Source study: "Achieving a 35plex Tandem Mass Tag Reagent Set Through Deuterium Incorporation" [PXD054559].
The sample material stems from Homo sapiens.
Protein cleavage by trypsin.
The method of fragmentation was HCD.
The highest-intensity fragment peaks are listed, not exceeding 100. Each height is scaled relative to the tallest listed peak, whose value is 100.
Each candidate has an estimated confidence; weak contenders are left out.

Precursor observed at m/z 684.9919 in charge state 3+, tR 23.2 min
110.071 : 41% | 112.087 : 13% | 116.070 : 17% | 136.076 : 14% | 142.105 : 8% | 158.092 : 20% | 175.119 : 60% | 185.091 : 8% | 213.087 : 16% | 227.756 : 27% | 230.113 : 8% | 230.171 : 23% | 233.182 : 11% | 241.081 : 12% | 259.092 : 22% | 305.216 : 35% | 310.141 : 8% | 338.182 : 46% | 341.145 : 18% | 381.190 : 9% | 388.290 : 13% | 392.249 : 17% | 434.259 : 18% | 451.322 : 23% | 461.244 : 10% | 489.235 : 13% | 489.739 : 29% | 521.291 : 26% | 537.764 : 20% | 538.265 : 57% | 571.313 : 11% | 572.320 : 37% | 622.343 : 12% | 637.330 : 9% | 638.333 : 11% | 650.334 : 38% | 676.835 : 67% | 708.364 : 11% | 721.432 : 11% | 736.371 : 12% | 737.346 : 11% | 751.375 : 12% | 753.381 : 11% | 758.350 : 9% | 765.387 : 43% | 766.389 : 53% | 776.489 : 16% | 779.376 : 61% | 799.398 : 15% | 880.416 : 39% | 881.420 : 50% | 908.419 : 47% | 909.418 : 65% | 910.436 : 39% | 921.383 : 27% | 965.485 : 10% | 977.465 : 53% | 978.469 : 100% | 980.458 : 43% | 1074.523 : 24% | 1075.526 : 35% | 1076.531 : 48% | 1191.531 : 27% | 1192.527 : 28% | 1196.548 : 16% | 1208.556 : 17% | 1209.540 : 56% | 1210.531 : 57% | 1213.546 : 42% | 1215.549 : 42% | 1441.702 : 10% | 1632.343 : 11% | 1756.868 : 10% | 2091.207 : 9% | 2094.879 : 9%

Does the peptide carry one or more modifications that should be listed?
Yes. Present: a TMTpro tag on the N-terminus.

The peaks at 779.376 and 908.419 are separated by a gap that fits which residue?
The observed gap, 129.043, agrees with the residue mass of glutamate (E), 129.043.

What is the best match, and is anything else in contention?
[TMTpro]-SEEEEAPPDGAVAEYR
Probability correct: 99%
Close rivals: none found

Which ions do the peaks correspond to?
imm(R-NH3) = 112.087, imm(Y) = 136.076, y1-NH3+ = 158.092, y1+ = 175.119, tag ion = 305.216, internal PPD = 310.141, y2+ = 338.182, internal PDGA = 341.145, b1+ = 392.249, y9++ = 489.235, b2+ = 521.291, y10++ = 537.764, y4+ = 538.265, a3+ = 622.343, y5+ = 637.330, b3+ = 650.334, y6+ = 708.364, a4+ = 751.375, y7+ = 765.387, b4+ = 779.376, y8+ = 880.416, b5+ = 908.419, y9+ = 977.465, y10+ = 1074.523

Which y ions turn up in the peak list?
y1, y2, y4, y5, y6, y7, y8, y9 and y10.

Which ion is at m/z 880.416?
m/z 880.416 is assigned as y8+, that is, the last 8 residues (DGAVAEYR), charge 1+.

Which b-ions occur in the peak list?
b1, b2, b3, b4 and b5.

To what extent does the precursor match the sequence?
The calculated m/z equals 684.9942; accordingly, the error equals -3.4 ppm.